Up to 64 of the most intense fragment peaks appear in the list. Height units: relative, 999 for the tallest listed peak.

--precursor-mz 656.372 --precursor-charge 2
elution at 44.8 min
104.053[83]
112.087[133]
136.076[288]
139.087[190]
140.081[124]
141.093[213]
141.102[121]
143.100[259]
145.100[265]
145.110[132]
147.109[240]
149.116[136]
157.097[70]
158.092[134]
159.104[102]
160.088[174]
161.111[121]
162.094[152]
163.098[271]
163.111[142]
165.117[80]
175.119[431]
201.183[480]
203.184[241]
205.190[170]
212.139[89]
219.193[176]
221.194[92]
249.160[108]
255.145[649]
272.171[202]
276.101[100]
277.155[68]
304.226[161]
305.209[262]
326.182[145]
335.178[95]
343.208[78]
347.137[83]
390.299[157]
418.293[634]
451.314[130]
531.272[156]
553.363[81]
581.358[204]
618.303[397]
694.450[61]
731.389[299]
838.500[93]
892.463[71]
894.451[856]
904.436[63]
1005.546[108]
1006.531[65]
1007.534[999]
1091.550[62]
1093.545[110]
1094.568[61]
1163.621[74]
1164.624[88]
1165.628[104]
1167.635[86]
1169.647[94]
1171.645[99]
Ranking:
- (+304.21)-IYISGMAPR: confident, 99%
Matched intensity: 45%
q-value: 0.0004
Source protein: Vitronectin (VTN, P04004)
Location: 354-362
Organism: Homo sapiens
Measured neutral mass: 1310.729 Da
Residues the ladder does not order: none
Assignments: 894.451 is y(8); 255.145 is y(2)-NH3; 418.293 is b(1); 175.119 is y(1); 618.303 is y(6); 731.389 is y(7); 136.076 is imm. Y; 581.358 is b(2); 272.171 is y(2); 390.299 is a(1); 531.272 is y(5); 326.182 is y(3)-NH3; 158.092 is y(1)-NH3; 112.087 is imm. R-NH3; 249.160 is internal-YI-CO; 276.101 is internal-SGM; 838.500 is b(5); 104.053 is imm. M; 347.137 is internal-SGMA; 553.363 is a(2); 343.208 is y(3); 277.155 is internal-YI; 694.450 is b(3)

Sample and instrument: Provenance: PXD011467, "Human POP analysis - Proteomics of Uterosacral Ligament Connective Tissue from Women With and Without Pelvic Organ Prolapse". Biological source: Homo sapiens. Sample details: material: uterosacral ligament connective tissue. Proteins were proteolysed with trypsin. The instrument used was Q Exactive.